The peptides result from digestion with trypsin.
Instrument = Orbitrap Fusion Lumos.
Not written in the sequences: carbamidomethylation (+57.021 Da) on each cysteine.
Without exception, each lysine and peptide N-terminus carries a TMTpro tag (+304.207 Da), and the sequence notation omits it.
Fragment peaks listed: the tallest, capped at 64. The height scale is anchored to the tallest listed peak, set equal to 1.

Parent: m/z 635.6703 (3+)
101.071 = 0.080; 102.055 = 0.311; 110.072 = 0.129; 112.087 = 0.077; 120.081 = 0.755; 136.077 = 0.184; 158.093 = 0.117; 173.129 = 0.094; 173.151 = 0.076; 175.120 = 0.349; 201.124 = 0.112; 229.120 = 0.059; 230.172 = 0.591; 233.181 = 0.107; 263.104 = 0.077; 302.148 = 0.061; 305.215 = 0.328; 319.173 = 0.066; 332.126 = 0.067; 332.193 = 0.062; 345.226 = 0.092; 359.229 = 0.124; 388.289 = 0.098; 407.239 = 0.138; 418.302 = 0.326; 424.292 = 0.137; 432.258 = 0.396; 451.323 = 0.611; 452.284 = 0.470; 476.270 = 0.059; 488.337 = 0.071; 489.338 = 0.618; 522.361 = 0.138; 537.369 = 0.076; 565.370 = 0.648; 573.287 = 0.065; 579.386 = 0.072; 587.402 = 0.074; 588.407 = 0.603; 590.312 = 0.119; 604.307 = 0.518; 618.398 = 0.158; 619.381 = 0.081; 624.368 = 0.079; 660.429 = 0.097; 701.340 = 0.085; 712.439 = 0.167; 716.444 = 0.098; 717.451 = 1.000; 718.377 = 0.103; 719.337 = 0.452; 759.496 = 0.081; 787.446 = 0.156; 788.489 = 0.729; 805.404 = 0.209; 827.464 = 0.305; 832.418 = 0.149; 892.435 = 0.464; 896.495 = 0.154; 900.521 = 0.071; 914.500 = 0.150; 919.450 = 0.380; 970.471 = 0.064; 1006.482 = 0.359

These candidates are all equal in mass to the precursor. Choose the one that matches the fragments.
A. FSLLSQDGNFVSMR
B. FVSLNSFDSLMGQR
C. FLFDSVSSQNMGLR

Option C.

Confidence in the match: high
Fragment matches: 101.071 = imm(Q) | 112.087 = imm(R-NH3) | 120.081 = imm(F) | 158.093 = y1-NH3 | 175.120 = y1 | 305.215 = whole tag | 345.226 = y3 | 424.292 = a1 | 452.284 = b1 | 476.270 = y4 | 537.369 = a2 | 565.370 = b2 | 573.287 = y5-NH3 | 590.312 = y5 | 701.340 = y6-NH3 | 712.439 = b3 | 718.377 = y6 | 805.404 = y7 | 827.464 = b4 | 892.435 = y8 | 896.495 = b5-H2O | 914.500 = b5